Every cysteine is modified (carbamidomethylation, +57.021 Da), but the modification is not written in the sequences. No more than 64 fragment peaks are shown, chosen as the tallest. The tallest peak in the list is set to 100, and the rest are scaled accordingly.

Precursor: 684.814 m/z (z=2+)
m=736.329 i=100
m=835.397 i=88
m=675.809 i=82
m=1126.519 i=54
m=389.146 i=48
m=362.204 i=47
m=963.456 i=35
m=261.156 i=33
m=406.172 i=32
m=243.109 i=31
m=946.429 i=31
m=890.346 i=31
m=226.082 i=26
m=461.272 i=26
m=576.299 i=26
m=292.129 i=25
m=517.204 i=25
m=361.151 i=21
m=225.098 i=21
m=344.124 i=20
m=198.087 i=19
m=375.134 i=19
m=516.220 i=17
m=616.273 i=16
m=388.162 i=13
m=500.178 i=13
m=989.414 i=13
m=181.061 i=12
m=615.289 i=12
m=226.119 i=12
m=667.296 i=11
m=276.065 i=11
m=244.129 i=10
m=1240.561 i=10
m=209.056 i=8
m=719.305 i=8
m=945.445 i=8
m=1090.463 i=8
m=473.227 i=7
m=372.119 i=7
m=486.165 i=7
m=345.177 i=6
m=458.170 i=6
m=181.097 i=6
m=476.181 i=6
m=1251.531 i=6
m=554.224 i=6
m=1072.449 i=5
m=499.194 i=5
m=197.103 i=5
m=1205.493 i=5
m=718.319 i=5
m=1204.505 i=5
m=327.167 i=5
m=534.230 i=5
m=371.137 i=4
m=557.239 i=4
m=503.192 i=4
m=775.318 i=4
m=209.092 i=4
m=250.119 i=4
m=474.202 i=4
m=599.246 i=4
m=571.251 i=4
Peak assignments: y6 (736.329), y7 (835.397), precursor-H2O++ (675.809), y9 (1126.519), b3-NH3 (389.146), y3 (362.204), y8 (963.456), y2 (261.156), b3 (406.172), b2 (243.109), y8-NH3 (946.429), b7-H2O (890.346), b2-NH3 (226.082), y4 (461.272), y5 (576.299), int. YQ (292.129), b4-NH3 (517.204), b2-H2O (225.098), int. VCD (375.134), b4-H2O (516.220), b5-NH3 (616.273), b3-H2O (388.162), b8-H2O (989.414), b5-H2O (615.289), int. CD (276.065), y2-NH3 (244.129), y10 (1240.561), y6-NH3 (719.305), y8-H2O (945.445), b9-H2O (1090.463), y8-H2O++ (473.227), y3-NH3 (345.177), int. CDVT (476.181), b10-NH3 (1205.493), y6-H2O (718.319), b10-H2O (1204.505), b4 (534.230), int. QVCD (503.192), b6-H2O (775.318), int. VCDV (474.202)
Proposed peptide: QNYQVCDVTNK
Conf.: firm
Alternatives: none found
Theoretical neutral mass: 1367.6140 Da
Cleavages seen: 9 of 10
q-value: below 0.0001
Organism: Chaetomium thermophilum
Precursor neutral mass: 1367.613 Da
Order taken from the database: N10-K11

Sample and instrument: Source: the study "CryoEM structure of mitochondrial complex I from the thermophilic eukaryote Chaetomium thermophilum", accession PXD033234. The sample analysed here came from Thermochaetoides thermophila. Conditions of this sample: material: purified mitochondrial complex I. The peptides come from proteins digested with trypsin. Instrument: Orbitrap Fusion Lumos; fragmentation: HCD.